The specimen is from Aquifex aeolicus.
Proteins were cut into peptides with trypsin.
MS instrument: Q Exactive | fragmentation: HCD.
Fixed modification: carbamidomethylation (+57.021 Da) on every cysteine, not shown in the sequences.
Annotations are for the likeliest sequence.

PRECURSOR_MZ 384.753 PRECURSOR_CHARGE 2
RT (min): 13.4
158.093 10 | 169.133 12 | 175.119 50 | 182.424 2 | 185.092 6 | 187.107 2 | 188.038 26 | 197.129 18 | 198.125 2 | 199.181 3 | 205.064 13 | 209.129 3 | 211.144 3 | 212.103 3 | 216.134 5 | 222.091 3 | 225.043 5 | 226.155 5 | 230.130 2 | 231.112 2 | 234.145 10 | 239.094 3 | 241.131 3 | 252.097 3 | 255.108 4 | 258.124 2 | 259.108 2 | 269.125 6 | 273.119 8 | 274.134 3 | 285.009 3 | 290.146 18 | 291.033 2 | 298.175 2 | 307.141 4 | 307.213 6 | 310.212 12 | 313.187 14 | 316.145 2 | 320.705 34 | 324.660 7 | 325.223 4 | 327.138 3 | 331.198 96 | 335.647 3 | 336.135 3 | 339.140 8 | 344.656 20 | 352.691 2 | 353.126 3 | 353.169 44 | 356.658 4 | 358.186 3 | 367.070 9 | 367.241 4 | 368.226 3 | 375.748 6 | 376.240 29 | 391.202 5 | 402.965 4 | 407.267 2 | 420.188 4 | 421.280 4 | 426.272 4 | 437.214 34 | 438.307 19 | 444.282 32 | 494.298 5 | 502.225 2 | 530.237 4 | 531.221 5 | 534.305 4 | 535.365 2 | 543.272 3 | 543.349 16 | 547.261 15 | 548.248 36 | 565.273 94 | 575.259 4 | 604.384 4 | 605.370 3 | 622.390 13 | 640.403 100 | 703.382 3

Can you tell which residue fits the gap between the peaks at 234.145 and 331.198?
It works out to 97.053, which fits proline (P) (residue mass 97.053).

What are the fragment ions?
640.403 is y6, 331.198 is y3, 320.705 is y6 2+, 444.282 is y4, 376.240 is precursor-NH3 2+, 438.307 is b4, 197.129 is internal PV, 543.349 is y5, 313.187 is y3-H2O, 622.390 is b6, 169.133 is internal PV-CO, 310.212 is internal PVL, 234.145 is y2, 375.748 is precursor-H2O 2+, 307.213 is b3-H2O, 185.092 is internal PS, 216.134 is y2-H2O, 494.298 is internal PVLPS, 226.155 is b2, 421.280 is b4-NH3, 426.272 is y4-H2O, 325.223 is b3, 604.384 is b6-H2O, 605.370 is b6-NH3, 209.129 is b2-NH3, 211.144 is b4-NH3 2+, 535.365 is b5, 407.267 is internal PVLP, 298.175 is internal LPS

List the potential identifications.
KPVLPSK (confident)

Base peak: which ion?
m/z 640.403 is labelled y6, which refers to the last 6 residues (PVLPSK), charge 1+.

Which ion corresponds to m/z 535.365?
The ion at m/z 535.365 is b5, corresponding to the first 5 residues (KPVLP), charge 1+.

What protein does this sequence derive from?
CRISPR associated protein Cas6 C-terminal domain-containing protein (aq_173, O66560), residues 139 to 145.

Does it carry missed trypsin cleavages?
Zero.